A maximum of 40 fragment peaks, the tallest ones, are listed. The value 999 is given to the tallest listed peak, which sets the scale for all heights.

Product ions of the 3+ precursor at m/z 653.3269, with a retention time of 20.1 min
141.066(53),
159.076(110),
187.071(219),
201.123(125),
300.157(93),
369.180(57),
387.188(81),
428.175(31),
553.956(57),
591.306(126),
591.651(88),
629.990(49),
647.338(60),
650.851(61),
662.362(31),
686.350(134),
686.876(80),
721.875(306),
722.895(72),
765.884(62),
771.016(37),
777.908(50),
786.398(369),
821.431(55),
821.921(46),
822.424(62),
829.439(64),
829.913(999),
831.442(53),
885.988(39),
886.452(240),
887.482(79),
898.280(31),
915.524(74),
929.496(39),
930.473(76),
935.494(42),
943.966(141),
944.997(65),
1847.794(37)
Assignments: {"y12(2+)": 686.350, "y13(2+)": 721.875, "y14(2+)": 786.398, "y15(2+)": 829.913, "y16(2+)": 886.452, "y16(3+)": 591.306, "y17(2+)": 943.966, "b2": 187.071, "b3": 300.157, "b4": 387.188, "y2-NH3": 201.123, "b4-H2O": 369.180, "a2": 159.076}
First choice: ADLSEAANRN(deam)NDALRQAK
Posterior probability: 30%
Runners-up: ADLSEAAN(deam)RNNDALRQAK - 25%; ADLSEAANRNN(deam)DALRQAK - 20%; ADLSEAANRNNDALRQ(deam)AK - 15%
Positional isomers that this scan does not fully resolve.

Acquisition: In terms of species, the sample is from Homo sapiens. Precursors were fragmented using HCD.